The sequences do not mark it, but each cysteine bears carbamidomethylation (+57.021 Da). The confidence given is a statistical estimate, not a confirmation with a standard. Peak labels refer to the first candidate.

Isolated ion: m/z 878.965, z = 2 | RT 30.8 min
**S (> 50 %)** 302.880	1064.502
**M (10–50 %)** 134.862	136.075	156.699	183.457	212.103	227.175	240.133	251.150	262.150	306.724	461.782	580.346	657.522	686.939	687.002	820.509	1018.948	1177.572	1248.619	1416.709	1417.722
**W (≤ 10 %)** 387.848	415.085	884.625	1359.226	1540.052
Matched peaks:
227.175	b2
240.133	internal PAA
262.150	y2
580.346	b6
1064.502	y9
1177.572	y10
1248.619	y11
1416.709	y13
1417.722	y13 M+1
Best candidate: ILNPAAIP[Oxidation]EGQFIDSR (prob. 35%)
Neutral mass: 1755.915 Da

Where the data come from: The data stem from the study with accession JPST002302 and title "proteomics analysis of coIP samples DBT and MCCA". The sample was obtained from Mus musculus. The sample: treatment: IgG control pull-down. enzyme=trypsin. Fragmentation by HCD; spectra measured on Q Exactive.